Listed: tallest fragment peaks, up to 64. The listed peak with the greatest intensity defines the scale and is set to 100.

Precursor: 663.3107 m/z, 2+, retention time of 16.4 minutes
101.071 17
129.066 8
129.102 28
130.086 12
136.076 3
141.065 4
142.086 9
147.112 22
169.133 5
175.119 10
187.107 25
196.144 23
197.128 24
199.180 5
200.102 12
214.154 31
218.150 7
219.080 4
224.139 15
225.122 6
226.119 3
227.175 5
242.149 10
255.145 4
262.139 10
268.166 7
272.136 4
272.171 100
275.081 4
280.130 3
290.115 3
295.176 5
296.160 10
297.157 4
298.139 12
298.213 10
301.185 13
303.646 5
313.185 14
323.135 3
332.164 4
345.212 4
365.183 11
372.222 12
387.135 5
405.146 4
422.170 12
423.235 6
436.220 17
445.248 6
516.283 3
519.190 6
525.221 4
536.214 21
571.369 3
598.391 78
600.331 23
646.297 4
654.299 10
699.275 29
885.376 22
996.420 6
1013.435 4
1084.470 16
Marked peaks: 101.07 (a(1)), 129.10 (y(1)-H2O), 130.09 (y(1)-NH3), 136.08 (immonium Y), 147.11 (y(1)), 214.15 (a(2)), 224.14 (b(2)-H2O), 225.12 (b(2)-NH3), 242.15 (b(2)), 262.14 (y(2)), 295.18 (b(3)-H2O), 296.16 (b(3)-NH3), 313.19 (b(3)), 405.15 (y(3)-NH3), 422.17 (y(3)), 423.24 (b(4)-H2O), 519.19 (y(4)-NH3), 536.21 (y(4)), 654.30 (precursor-H2O²⁺), 699.28 (y(5)), 885.38 (y(6)), 1013.44 (y(7)), 1084.47 (y(8))
Proposed peptides: {"QLAQK[Carboxymethyl]YNC[Carbamidomethyl]DK": 0.75, "another sequence or form": 0.25}
Observed mass: 1324.607 Da

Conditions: Species in the dataset: Caenorhabditis elegans and Homo sapiens. Digestion protease: trypsin. The instrument was Q Exactive HF, and the fragmentation method was HCD.